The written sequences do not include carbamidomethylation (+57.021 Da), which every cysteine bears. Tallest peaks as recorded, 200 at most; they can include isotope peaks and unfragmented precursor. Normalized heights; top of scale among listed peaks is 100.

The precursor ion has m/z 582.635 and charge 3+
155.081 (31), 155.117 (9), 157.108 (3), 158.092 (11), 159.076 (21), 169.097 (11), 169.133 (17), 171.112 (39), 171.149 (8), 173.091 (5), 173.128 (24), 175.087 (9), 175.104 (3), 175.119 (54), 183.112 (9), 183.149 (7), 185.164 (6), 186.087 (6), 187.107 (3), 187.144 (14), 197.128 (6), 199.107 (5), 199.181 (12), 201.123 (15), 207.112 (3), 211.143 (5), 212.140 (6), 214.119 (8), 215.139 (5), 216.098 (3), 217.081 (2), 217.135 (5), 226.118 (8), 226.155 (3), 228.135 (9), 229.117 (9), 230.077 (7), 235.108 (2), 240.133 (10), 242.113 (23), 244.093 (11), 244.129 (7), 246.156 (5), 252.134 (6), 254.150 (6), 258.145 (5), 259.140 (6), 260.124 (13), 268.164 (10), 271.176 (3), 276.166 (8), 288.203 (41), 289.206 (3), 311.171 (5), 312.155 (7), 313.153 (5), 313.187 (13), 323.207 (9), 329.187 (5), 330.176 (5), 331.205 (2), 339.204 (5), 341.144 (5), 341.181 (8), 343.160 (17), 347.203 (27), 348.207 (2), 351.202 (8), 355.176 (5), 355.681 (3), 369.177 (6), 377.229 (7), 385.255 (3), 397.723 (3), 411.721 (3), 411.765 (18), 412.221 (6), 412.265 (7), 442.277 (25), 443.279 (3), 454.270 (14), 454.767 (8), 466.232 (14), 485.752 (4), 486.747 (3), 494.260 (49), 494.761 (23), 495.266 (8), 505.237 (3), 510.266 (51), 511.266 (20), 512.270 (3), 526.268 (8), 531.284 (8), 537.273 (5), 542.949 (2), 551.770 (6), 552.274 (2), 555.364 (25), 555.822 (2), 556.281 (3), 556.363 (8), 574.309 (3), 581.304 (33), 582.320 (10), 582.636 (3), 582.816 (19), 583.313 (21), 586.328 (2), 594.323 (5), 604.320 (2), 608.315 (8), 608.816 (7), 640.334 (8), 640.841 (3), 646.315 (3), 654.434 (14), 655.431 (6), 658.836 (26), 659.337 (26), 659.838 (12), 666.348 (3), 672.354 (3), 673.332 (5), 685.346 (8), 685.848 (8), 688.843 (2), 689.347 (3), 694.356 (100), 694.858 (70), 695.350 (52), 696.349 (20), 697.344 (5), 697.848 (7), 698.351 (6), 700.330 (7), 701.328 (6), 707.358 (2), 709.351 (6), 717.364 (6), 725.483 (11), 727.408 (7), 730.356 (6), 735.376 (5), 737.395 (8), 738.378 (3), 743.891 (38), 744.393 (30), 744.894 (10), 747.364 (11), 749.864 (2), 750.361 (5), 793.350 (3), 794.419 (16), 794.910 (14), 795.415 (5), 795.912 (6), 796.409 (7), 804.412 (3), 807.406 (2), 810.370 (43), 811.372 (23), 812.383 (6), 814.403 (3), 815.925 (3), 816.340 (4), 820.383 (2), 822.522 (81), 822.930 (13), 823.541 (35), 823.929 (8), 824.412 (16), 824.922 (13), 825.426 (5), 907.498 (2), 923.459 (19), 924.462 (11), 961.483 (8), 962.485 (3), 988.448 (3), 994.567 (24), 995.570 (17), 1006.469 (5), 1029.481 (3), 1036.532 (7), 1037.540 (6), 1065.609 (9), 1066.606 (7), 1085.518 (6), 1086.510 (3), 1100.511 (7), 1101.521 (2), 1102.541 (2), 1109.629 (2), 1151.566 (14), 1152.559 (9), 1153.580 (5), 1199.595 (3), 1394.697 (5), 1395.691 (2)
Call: TGTVATIDNRNWELR [near certain, 99%]
Elemental formula: C74H120N24O25; Monoisotopic mass: 1744.8856 Da; Backbone bonds with an ion: 11 of 14; Species: Ruegeria pomeroyi; Stretches of unproven order: N9-R10, N11-E13
Fragment ions:
157.108  y1-H2O
158.092  y1-NH3
159.076  b2
175.119  y1
240.133  int. GTV-H2O
242.113  b3-H2O
258.145  int. GTV
260.124  b3
271.176  y2-NH3
288.203  y2
289.206  y2 13C
341.181  b4-H2O
343.160  int. IDN
412.221  b5-H2O
494.260  y7 2+
494.761  y7 2+ 13C
495.266  y7 2+ 13C2
551.770  y8 2+
552.274  y8 2+ 13C
582.636  parent 3+
608.315  y9 2+
608.816  y9 2+ 13C
658.836  y10 2+
659.337  y10 2+ 13C
659.838  y10 2+ 13C2
685.346  y11-H2O 2+
685.848  y11-H2O 2+ 13C
694.356  y11 2+
694.858  y11 2+ 13C
717.364  y5
735.376  y12-NH3 2+
743.891  y12 2+
744.393  y12 2+ 13C
744.894  y12 2+ 13C2
794.419  y13 2+
822.930  y14 2+
1085.518  y8-NH3
1102.541  y8
Apparently also in the isolation window: PGPVDKDLLDNAYATR, charge 3, m/z 582.30; its peaks: b2 155.081, b3 252.134, y2 276.166, y3 347.203, b4 351.202, b5 466.232, y4 510.266, y5 581.304, b6 594.323, y6 695.350, b7 709.351, y7 810.370, y8 923.459, y10 1151.566, y12 1394.697

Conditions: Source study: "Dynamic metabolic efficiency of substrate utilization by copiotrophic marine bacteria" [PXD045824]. The study covers Alteromonas macleodii and Ruegeria pomeroyi DSS-3. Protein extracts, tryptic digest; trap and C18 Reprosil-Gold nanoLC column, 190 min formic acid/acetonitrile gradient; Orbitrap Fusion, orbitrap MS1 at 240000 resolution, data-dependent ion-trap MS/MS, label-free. The sample: strain: DSS-3; material: cells; medium: acetate. Protease for the digest: trypsin. Which instrument? Orbitrap Fusion.